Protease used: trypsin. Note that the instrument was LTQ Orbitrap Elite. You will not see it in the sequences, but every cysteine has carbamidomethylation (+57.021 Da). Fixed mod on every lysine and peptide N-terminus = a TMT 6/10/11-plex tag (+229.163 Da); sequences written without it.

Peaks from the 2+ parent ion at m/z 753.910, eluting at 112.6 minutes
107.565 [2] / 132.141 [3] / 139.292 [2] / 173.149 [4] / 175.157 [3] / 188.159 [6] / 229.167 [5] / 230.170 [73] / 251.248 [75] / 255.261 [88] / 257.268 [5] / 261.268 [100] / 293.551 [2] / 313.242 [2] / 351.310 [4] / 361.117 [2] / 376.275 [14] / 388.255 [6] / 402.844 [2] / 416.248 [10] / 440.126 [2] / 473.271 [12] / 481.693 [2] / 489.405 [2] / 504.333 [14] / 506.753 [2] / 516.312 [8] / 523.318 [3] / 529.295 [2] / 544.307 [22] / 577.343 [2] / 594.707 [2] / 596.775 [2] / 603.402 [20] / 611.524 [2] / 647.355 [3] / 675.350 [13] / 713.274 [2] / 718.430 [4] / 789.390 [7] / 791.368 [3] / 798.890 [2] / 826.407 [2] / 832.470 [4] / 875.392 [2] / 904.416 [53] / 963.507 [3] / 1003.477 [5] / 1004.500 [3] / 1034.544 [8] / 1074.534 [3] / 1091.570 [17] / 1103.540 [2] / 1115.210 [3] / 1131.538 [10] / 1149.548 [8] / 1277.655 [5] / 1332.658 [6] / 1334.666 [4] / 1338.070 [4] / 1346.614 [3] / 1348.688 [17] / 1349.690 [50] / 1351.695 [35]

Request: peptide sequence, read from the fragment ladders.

The precursor sits at m/z 753.910 with charge 2+, so the neutral mass is 1505.805 Da.

Starting from water plus a proton (19.018), the y series reads from the C-terminus:
y1 376.275: +357.257 = K(+229.16)
y2 504.333: +128.058 = Q
y3 603.402: +99.069 = V
y4 718.430: +115.028 = D
y5 832.470: +114.040 = N
y6 963.507: +131.037 = M
y7 1034.544: +71.037 = A
y8 1091.570: +57.026 = G
From the last y ion up to MH+: 415.24 = W with the terminal +229.16

We read the b series from the N-terminus, starting from a proton (1.007):
b1 416.248: +415.241 = W with the terminal +229.16
b2 473.271: +57.023 = G
b3 544.307: +71.036 = A
b4 675.350: +131.043 = M
b5 789.390: +114.040 = N
b6 904.416: +115.026 = D
b7 1003.477: +99.061 = V
b8 1131.538: +128.061 = Q
What is left from the last b ion to MH+ less water: 357.26 = K(+229.16)

Record: peptide WGAMNDVQK, matched; mass 1505.807 Da, calculated.

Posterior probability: 0.99
Ion assignments: y1 (376.28), y2 (504.33), y3 (603.40), y4 (718.43), y5 (832.47), y6 (963.51), y7 (1034.54), y8 (1091.57), b1 (416.25), b2 (473.27), b3 (544.31), b4 (675.35), b5 (789.39), b6 (904.42), b7 (1003.48), b8 (1131.54), y8-NH3 (1074.53), a1 (388.26), a3 (516.31), a4 (647.36), int. MND (361.12), whole tag (230.17)